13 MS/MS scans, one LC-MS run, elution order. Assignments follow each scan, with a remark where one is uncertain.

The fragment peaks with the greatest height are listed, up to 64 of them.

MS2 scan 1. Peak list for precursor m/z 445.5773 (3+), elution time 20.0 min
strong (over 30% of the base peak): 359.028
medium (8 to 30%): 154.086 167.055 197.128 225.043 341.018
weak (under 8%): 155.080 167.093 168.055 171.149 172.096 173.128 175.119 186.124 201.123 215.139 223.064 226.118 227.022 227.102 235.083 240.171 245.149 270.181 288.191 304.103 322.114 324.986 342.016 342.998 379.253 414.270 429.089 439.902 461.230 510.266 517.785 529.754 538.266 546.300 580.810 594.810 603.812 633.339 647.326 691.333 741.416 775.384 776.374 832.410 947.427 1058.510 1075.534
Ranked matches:
  KDH(cam)RPETPGIK (speculative)
Peak annotations: b2-H2O at 226.118, b2-NH3 at 227.102, y4 at 414.270, p-NH3^3 at 439.902, b7^2 at 461.230, b9-NH3^2 at 529.754, b9^2 at 538.266, y9^2 at 546.300, b10^2 at 594.810, y10^2 at 603.812, y7 at 741.416, b9-NH3 at 1058.510, b9 at 1075.534

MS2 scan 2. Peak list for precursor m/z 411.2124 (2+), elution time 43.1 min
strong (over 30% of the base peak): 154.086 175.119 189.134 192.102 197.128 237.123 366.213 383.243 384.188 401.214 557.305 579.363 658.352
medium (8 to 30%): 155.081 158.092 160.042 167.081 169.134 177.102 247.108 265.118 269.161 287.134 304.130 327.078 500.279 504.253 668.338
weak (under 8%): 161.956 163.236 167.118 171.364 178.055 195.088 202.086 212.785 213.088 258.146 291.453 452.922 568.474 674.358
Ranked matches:
  YTGVPD(me)R (fair)
  YTGVPDR(me) (speculative)
Localization is not certain.
Peak annotations, assuming the first: y1-NH3 at 158.092, int(VP-CO) at 169.134, y1 at 175.119, int(VP) at 197.128, a2 at 237.123, b2-H2O at 247.108, int(TGV) at 258.146, b2 at 265.118, y2-NH3 at 287.134, b3-H2O at 304.130, y3-NH3 at 384.188, y3 at 401.214, y4 at 500.279, y5 at 557.305, y6 at 658.352

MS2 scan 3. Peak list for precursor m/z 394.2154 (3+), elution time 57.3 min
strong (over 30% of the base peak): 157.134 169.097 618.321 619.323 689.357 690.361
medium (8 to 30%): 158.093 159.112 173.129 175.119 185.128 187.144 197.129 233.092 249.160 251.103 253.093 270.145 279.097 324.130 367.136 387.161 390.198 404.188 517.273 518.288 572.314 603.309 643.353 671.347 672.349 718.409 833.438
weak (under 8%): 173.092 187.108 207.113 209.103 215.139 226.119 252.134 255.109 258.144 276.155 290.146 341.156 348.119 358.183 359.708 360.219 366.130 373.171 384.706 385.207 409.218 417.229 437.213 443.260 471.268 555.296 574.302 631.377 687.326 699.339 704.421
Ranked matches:
  ALYS(fo)SIKNEK (good)
Modified residues: formylation on S4 | Explained intensity: 23% | Order taken from the database: E9-K10
Peak annotations: a2 at 157.134, b2 at 185.128, y2-H2O at 258.144, y2 at 276.155, int(YS(fo)S-H2O) at 348.119, y6^2 at 359.708, int(YS(fo)S) at 366.130, y3-NH3 at 373.171, y3 at 390.198, int(SIKN) at 443.260, y4 at 518.288, y9^2 at 555.296, y5 at 631.377, y6 at 718.409, y7 at 833.438

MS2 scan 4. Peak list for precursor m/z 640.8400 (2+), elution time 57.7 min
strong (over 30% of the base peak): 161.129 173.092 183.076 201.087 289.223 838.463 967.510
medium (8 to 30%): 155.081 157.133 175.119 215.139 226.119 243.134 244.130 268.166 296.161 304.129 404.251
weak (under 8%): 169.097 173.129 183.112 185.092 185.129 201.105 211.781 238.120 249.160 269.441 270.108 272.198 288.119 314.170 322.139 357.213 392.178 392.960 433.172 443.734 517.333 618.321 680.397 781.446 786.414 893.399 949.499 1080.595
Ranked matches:
  EAIEGTYIDKK(me) (fair)
  EAIEGTYIDK(me)K (speculative)
Localization is not certain.
Peak annotations, assuming the first: int(AI-CO) at 157.133, y1 at 161.129, a2 at 173.092, b2-H2O at 183.076, int(AI) at 185.129, b2 at 201.087, int(IE-CO) at 215.139, int(IE) at 243.134, int(DK) at 244.130, int(EGT-H2O) at 270.108, y2-NH3 at 272.198, int(EGT) at 288.119, y2 at 289.223, b3-H2O at 296.161, int(GTY-H2O) at 304.129, b3 at 314.170, int(GTY) at 322.139, int(IDK) at 357.213, int(YID) at 392.178, y3 at 404.251, y4 at 517.333, y5 at 680.397, y6 at 781.446, y7 at 838.463, y8-H2O at 949.499, y8 at 967.510, y9 at 1080.595

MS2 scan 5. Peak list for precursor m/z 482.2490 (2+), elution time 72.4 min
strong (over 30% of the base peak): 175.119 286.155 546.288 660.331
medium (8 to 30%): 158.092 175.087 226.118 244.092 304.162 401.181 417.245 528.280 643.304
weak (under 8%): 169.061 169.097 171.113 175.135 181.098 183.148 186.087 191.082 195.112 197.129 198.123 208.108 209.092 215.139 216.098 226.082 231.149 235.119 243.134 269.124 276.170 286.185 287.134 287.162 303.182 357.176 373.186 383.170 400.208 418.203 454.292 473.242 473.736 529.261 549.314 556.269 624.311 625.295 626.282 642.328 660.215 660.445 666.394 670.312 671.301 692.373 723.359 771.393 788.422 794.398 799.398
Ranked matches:
  (fo)-FKNELER (good)
Modified residues: formylation on the N-terminus | Explained intensity: 74% | Order taken from the database: none
Peak annotations: y1-NH3 at 158.092, y1 at 175.119, int(EL-CO) at 215.139, int(NE-CO) at 216.098, int(NE-H2O) at 226.082, int(EL) at 243.134, int(NE) at 244.092, a2 at 276.170, b2-H2O at 286.155, b2-NH3 at 287.134, b2 at 304.162, int(NEL) at 357.176, b3-NH3 at 401.181, y3 at 417.245, b3 at 418.203, p-H2O^2 at 473.242, p-NH3^2 at 473.736, y4-H2O at 528.280, y4-NH3 at 529.261, y4 at 546.288, b5-H2O at 642.328, b5-NH3 at 643.304, b5 at 660.331, y6-NH3 at 771.393, y6 at 788.422

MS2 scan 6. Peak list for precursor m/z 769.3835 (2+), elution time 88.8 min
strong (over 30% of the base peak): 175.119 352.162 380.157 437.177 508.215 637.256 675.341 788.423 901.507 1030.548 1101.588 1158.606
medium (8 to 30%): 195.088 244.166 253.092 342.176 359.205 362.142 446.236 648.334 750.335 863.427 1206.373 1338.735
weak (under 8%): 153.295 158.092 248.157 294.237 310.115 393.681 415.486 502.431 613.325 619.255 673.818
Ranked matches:
  (fo)-VDHGAEIITQSPSR (good)
Modified residues: formylation on the N-terminus | Explained intensity: 92% | Order taken from the database: V1-D2, T9-Q10, P12-S13
Peak annotations: y1-NH3 at 158.092, y1 at 175.119, int(HG) at 195.088, int(DH) at 253.092, int(DHG) at 310.115, y3-NH3 at 342.176, a3 at 352.162, y3 at 359.205, b3-H2O at 362.142, b3 at 380.157, b4 at 437.177, y4 at 446.236, b5 at 508.215, b6 at 637.256, y12^2 at 648.334, b13-NH3^2 at 673.818, y6 at 675.341, b7 at 750.335, y7 at 788.423, b8 at 863.427, y8 at 901.507, y9 at 1030.548, y10 at 1101.588, y11 at 1158.606

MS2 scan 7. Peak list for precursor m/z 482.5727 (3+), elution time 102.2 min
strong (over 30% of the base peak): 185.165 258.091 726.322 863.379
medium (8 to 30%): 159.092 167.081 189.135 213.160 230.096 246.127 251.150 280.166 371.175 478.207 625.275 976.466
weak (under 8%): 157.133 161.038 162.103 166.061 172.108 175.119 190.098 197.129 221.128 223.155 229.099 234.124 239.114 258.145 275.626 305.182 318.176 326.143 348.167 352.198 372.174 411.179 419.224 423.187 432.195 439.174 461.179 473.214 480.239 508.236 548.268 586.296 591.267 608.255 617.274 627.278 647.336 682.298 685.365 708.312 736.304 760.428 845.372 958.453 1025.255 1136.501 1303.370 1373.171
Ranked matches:
  VLPC(cam)LHTFC(cam)ER(me) (fair)
  VLPC(cam)LHTFC(cam)E(me)R (speculative)
Localization is not certain.
Peak annotations, assuming the first: y1-NH3 at 172.108, a2 at 185.165, y1 at 189.135, b2 at 213.160, int(LH-CO) at 223.155, int(PC(cam)-CO) at 230.096, int(HT) at 239.114, int(LH) at 251.150, int(PC(cam)) at 258.091, y2 at 318.176, int(LHT) at 352.198, int(LPC(cam)) at 371.175, int(C(cam)LH) at 411.179, y6-H2O^2 at 423.187, y6^2 at 432.195, y3-NH3 at 461.179, y3 at 478.207, int(PC(cam)LH) at 508.236, y4-NH3 at 608.255, y9^2 at 617.274, y4 at 625.275, y5-H2O at 708.312, y5 at 726.322, y6-H2O at 845.372, y6 at 863.379, y7-H2O at 958.453, y7 at 976.466, y8 at 1136.501

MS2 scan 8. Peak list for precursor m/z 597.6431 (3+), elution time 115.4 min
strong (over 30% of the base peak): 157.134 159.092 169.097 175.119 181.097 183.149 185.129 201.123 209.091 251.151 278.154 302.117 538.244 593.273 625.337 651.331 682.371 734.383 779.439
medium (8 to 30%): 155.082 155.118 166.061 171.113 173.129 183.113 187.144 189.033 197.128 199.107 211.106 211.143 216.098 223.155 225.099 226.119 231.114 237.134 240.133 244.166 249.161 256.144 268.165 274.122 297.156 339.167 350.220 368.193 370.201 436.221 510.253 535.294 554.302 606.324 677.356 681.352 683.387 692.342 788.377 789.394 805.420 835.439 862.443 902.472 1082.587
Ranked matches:
  (fo)-C(cam)IVHIHTPAGAAVSAMK (good)
Modified residues: formylation on the N-terminus and carbamidomethylation on C1 | Explained intensity: 27% | Order taken from the database: V3-H4, S14-A15, M16-K17
Peak annotations: b1 at 189.033, int(PAG) at 226.119, a2 at 274.122, y2 at 278.154, int(PAGA) at 297.156, b2 at 302.117, int(IVH) at 350.220, int(PAGAA) at 368.193, y4 at 436.221, y5 at 535.294, b4 at 538.244, y6 at 606.324, b5 at 651.331, y7 at 677.356, y8 at 734.383, b6 at 788.377, y9 at 805.420, y10 at 902.472

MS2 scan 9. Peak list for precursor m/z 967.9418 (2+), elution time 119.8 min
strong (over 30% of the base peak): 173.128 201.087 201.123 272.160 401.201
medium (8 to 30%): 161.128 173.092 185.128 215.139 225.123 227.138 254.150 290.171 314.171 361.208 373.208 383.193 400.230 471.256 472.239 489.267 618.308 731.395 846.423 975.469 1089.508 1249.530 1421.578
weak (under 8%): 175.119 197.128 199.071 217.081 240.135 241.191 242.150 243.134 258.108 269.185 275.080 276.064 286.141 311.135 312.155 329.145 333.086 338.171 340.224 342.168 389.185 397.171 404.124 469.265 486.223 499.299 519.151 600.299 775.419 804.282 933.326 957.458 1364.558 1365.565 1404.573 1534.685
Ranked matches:
  SLAELGDC(cam)NEDLEQAEK(me) (tentative)
  SLAELGDC(cam)NEDLEQAE(me)K (tentative)
Localization is not certain.
Peak annotations, assuming the first: y1 at 161.128, int(AE-CO) at 173.092, a2 at 173.128, int(LA) at 185.128, int(AE) at 201.087, b2 at 201.123, int(EL-CO) at 215.139, int(EL-H2O) at 225.123, int(EL) at 243.134, b3-H2O at 254.150, int(EQ) at 258.108, b3 at 272.160, int(C(cam)N) at 275.080, int(DC(cam)) at 276.064, int(LGD) at 286.141, y2 at 290.171, int(EQA-H2O) at 311.135, int(LAE) at 314.171, int(EQA) at 329.145, int(GDC(cam)) at 333.086, y3 at 361.208, a4 at 373.208, b4-H2O at 383.193, b4 at 401.201, int(C(cam)NE) at 404.124, y4-H2O at 471.256, y4-NH3 at 472.239, y4 at 489.267, int(DC(cam)NE) at 519.151, y5-H2O at 600.299, y5 at 618.308, y6 at 731.395, y7 at 846.423, y8-H2O at 957.458, y8 at 975.469, y9 at 1089.508, y10 at 1249.530, y11 at 1364.558, y11 M+1 at 1365.565, y12-NH3 at 1404.573, y12 at 1421.578, y13 at 1534.685

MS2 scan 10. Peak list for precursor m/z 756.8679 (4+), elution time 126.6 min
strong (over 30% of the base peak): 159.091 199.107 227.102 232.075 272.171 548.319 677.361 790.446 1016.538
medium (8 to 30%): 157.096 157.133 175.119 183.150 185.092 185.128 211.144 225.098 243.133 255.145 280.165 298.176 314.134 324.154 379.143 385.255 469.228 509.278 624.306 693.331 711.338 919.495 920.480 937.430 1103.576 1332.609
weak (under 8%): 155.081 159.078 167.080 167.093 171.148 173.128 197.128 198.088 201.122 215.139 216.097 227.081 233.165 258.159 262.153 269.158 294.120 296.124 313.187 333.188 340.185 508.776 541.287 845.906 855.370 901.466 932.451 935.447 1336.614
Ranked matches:
  ALQSHSSPEC(cam)KEEPEPLSPELEYIPR isolated at M+2 (firm)
Modified residues: carbamidomethylation on C10 | Explained intensity: 80% | Order taken from the database: A1-L2, S4-S6, P8-E9, C10-E15, P16-L17
Peak annotations: int(SP-CO) at 157.096, a2 at 157.133, int(SP-H2O) at 167.080, int(LS-CO) at 173.128, y1 at 175.119, int(PL-CO) at 183.150, int(SP) at 185.092, b2 at 185.128, int(QS-H2O) at 198.088, int(PE-CO) at 199.107, int(LS) at 201.122, int(PL) at 211.144, int(EL-CO) at 215.139, int(QS) at 216.097, int(SH) at 225.098, int(PE) at 227.102, int(EL) at 243.133, y2-NH3 at 255.145, y2 at 272.171, int(PLS-H2O) at 280.165, int(SPE-H2O) at 296.124, int(PLS) at 298.176, b3 at 313.187, int(SPE) at 314.134, int(PEP) at 324.154, int(EPL) at 340.185, y3 at 385.255, b9^2 at 469.228, y8^2 at 508.776, y8^2 M+1 at 509.278, y4 at 548.319, b6 at 624.306, y5 at 677.361, b7-H2O at 693.331, b7 at 711.338, y6 at 790.446, b15^2 at 855.370, y7-H2O at 901.466, y7 at 919.495, b9 at 937.430, y8 at 1016.538, y9 at 1103.576, b12-H2O at 1336.614

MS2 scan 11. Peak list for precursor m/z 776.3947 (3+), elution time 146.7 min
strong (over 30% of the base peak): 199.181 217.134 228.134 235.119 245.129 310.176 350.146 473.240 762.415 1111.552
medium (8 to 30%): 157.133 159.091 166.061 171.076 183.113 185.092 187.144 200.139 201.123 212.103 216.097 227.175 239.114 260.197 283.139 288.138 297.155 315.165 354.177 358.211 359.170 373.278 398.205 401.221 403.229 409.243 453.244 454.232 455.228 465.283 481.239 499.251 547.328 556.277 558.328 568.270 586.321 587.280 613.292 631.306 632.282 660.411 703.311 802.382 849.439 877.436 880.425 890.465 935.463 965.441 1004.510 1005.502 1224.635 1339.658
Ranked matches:
  (cam)-IGSTTNPFLDIPHDPNAAVYK (fair)
Peak annotations: a2 at 200.139, b2 at 228.134, int(PNA) at 283.139, b3-H2O at 297.155, y2 at 310.176, b3 at 315.165, int(PHD) at 350.146, int(PNAA) at 354.177, int(PFL) at 358.211, int(NPF) at 359.170, b4-H2O at 398.205, y3 at 409.243, int(PNAAV) at 453.244, int(PFLD) at 473.240, b5-H2O at 499.251, y10^2 at 556.277, int(PFLDI) at 586.321, b6-H2O at 613.292, b6 at 631.306, int(PHDPNA) at 632.282, y7 at 762.415, y8 at 877.436, b16-NH3^2 at 880.425, y10 at 1111.552, y11 at 1224.635, y12 at 1339.658

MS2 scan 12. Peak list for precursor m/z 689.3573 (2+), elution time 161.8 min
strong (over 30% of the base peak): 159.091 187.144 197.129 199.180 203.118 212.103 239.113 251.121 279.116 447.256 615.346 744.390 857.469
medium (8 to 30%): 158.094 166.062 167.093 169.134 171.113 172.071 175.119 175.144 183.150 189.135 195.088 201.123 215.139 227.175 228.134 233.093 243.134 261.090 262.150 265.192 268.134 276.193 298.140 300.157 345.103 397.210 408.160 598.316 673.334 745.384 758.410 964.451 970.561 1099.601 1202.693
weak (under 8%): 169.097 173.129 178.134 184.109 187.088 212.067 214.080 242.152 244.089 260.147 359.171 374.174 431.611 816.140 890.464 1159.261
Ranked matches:
  FMELLEPLSE(me)R (fair)
Peak annotations: y1-NH3 at 158.094, y1 at 175.119, a2 at 251.121, b2 at 279.116, int(MEL) at 374.174, b3 at 408.160, y5-NH3 at 598.316, y5 at 615.346, y6 at 744.390, y7 at 857.469, y8 at 970.561, y9 at 1099.601

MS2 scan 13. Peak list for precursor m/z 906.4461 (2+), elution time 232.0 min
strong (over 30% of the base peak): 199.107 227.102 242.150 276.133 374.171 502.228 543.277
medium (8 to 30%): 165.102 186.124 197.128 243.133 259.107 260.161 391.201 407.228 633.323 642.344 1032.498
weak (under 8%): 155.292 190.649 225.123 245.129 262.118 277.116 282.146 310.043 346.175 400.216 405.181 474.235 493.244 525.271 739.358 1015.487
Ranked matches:
  (fo)-LTGKDVNFEFPEFQL (fair)
Peak annotations: b2-H2O at 225.123, y2-H2O at 242.150, b2 at 243.133, y2 at 260.161, b3-H2O at 282.146, int(EFP) at 374.171, int(GKDV) at 400.216, y3 at 407.228, int(PEFQ) at 502.228, b5-H2O at 525.271, b5 at 543.277, y5 at 633.323, b6 at 642.344, b7-NH3 at 739.358, b9 at 1032.498

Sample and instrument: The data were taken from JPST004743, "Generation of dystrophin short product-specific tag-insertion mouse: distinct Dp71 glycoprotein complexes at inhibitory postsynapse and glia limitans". Sample species: Mus musculus. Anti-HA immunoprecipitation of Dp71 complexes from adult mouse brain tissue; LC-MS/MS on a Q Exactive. The protein sample was treated with trypsin for digestion. Precursors were fragmented using HCD; instrument: Q Exactive.